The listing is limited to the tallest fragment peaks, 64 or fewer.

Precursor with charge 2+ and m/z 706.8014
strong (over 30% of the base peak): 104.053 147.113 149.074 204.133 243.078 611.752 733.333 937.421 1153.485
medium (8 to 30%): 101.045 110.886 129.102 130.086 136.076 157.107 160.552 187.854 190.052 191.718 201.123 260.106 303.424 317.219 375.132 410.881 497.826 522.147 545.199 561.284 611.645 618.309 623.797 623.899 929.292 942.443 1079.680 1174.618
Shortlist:
* MQDTGFN[+0.9840]GEDIGK (confidence 99%)
Calculated monoisotopic mass: 1411.5926 Da; Share of listed intensity explained: 59%; Protein: Fibrous sheath-interacting protein 2 (FSIP2, Q5CZC0); Species: Homo sapiens
Assignments: 104.053 [Imm-M]; 129.102 [y1-18]; 130.086 [y1-17]; 147.113 [y1]; 204.133 [y2]; 243.078 [b2-17]; 260.106 [b2]; 317.219 [y3]; 375.132 [b3]; 561.284 [y5]; 618.309 [y6]; 733.333 [y7]; 937.421 [y9]; 1153.485 [y11]

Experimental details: The sample under study is from Homo sapiens. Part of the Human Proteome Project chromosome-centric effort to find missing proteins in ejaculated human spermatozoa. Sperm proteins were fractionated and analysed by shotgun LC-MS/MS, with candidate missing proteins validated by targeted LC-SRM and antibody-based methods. The sample: material: ejaculated spermatozoa. Digestion enzyme: trypsin. Ion dissociation was performed by HCD.